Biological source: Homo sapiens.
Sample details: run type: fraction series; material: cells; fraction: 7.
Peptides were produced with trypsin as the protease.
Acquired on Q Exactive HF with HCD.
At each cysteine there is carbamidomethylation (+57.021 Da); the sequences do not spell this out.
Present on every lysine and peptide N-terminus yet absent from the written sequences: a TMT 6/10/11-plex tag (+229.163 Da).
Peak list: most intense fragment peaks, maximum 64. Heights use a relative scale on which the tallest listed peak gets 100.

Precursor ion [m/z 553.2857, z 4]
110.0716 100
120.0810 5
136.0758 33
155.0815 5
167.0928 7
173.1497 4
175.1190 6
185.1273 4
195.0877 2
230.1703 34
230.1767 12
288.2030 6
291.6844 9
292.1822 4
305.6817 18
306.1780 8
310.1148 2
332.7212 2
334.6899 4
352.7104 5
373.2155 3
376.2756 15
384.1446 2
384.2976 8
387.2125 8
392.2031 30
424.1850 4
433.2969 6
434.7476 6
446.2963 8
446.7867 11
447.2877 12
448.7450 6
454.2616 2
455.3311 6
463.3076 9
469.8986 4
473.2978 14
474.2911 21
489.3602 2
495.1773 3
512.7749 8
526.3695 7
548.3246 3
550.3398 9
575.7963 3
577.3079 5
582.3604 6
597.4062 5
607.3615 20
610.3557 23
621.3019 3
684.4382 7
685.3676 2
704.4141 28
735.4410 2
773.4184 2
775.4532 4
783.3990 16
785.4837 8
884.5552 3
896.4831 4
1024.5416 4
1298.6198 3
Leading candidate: PFHGDIQCGGHAPGSSK 99%
Modifications: only the fixed ones; Elemental formula: C90[13C]8H150N26[15N]2O28S; Calculated monoisotopic mass: 2209.1104 Da; Precursor error: +1.5 ppm; Explained intensity: 58%; Bonds covered: 14 of 16; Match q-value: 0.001; Source protein: Plexin-B2 (PLXNB2, O15031); Residues: 344-360; Species: Homo sapiens; Order not shown by the fragments: P1-F2, C8-G9
Peak identities: imm H at 110.0716, imm F at 120.0810, int(PG) at 155.0815, int(HG-CO) at 167.0928, int(HG) at 195.0877, whole tag at 230.1703, b3++ at 306.1780, int(HGD) at 310.1148, b4++ at 334.6899, y5++ at 352.7104, y1+ at 376.2756, b5++ at 392.2031, a2+ at 446.2963, b6++ at 448.7450, y2+ at 463.3076, b2+ at 474.2911, b7++ at 512.7749, y3+ at 550.3398, y4+ at 607.3615, b9++ at 621.3019, y5+ at 704.4141, y6+ at 775.4532, b5+ at 783.3990, b6+ at 896.4831, b7+ at 1024.5416, b10+ at 1298.6198